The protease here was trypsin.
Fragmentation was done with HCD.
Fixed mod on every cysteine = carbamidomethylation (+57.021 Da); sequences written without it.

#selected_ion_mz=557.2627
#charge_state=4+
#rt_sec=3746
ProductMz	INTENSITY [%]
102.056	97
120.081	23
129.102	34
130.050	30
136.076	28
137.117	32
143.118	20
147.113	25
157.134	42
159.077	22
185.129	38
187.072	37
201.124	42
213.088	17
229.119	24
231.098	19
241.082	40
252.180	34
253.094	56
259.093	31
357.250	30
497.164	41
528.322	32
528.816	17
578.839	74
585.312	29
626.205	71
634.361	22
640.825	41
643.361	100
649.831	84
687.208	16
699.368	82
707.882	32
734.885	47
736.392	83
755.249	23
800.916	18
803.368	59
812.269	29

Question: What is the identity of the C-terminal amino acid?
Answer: Lysine, K.

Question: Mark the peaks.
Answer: 147.113 -> y1, 357.250 -> y3, 578.839 -> y10^2+, 643.361 -> y11^2+, 707.882 -> y12^2+, 736.392 -> y13^2+, 800.916 -> y14^2+, 253.094 -> b2, 497.164 -> b4, 626.205 -> b5, 755.249 -> b6, 812.269 -> b7, 129.102 -> y1-H2O, 634.361 -> y11-H2O^2+, 699.368 -> y12-NH3^2+, 159.077 -> int TG, 187.072 -> int EG, 213.088 -> int ET-H2O, 231.098 -> int ET, 241.082 -> int EE-H2O, 259.093 -> int EE, 102.056 -> imm E

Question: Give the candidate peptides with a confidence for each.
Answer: DHN(+0.98)EEEGEETGLRDEKPIK
Conf.: almost certain, 99%

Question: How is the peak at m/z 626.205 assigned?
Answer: m/z 626.205 is assigned as b5, that is, the first 5 residues (DHNEE), charge 1+.